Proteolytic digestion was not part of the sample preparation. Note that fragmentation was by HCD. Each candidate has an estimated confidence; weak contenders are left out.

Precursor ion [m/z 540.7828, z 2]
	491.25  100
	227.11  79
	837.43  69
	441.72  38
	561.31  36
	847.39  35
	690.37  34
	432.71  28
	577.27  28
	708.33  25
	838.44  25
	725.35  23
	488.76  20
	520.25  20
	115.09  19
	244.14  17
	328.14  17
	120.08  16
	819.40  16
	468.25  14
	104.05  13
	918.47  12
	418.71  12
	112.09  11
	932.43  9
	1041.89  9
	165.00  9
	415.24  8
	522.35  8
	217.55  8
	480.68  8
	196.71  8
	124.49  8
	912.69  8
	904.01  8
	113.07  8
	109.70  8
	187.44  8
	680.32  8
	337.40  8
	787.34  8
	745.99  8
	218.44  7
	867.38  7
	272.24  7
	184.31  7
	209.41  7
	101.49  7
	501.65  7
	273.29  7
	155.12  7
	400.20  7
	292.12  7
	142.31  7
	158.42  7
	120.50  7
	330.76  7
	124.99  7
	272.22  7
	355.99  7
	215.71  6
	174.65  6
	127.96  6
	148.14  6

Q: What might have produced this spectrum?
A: SRFEGMRVV (99%)

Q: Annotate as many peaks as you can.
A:
* 561.31 = y5
* 690.37 = y6
* 837.43 = y7
* 244.14 = b2
* 520.25 = b4
* 577.27 = b5
* 708.33 = b6
* 432.71 = b7(2+)
* 819.40 = y7-H2O
* 488.76 = y8-NH3(2+)
* 227.11 = b2-NH3
* 847.39 = b7-NH3
* 680.32 = a6
* 104.05 = immonium M
* 112.09 = immonium R-NH3
* 120.08 = immonium F